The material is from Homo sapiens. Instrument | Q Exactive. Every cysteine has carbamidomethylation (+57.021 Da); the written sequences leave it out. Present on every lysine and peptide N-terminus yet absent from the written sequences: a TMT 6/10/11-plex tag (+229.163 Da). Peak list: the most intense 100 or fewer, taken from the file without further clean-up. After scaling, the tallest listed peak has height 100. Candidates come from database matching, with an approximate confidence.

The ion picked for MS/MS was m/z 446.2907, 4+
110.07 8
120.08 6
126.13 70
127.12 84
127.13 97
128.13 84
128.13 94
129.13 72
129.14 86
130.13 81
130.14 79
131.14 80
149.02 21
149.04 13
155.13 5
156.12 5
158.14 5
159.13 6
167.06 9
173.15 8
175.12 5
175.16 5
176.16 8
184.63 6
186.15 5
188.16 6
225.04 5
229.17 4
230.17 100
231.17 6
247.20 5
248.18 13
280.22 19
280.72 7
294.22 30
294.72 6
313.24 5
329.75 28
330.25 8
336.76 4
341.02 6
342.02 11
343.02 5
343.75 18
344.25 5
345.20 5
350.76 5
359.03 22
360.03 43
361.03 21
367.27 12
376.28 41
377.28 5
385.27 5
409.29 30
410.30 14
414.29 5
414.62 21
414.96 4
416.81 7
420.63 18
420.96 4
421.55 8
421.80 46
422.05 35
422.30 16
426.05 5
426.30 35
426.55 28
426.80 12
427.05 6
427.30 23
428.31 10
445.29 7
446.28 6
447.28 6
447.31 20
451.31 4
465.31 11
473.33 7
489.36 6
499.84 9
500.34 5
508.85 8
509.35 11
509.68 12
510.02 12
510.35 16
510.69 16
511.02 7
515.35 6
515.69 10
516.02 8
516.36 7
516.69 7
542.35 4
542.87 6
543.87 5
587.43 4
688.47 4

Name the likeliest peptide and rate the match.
{"KVPS[Phospho]VKK": 0.99}

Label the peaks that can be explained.
126.13 -> reporter, 127.12 -> reporter, 127.13 -> reporter, 128.13 -> reporter, 128.13 -> reporter, 129.13 -> reporter, 129.14 -> reporter, 130.13 -> reporter, 130.14 -> reporter, 131.14 -> reporter, 230.17 -> intact tag, 231.17 -> intact tag isotope, 294.22 -> b1^2+, 294.72 -> b1^2+ isotope, 343.75 -> b2^2+, 344.25 -> b2^2+ isotope, 367.27 -> y2^2+, 376.28 -> y1, 377.28 -> y1 isotope, 416.81 -> y3^2+, 421.80 -> prec-98^4+, 422.05 -> prec-98^4+ isotope, 422.30 -> prec-98^4+ 2nd isotope, 451.31 -> y4-98^2+, 499.84 -> y5-98^2+, 500.34 -> y5-98^2+ isotope, 587.43 -> b1

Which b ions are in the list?
b1 and b2.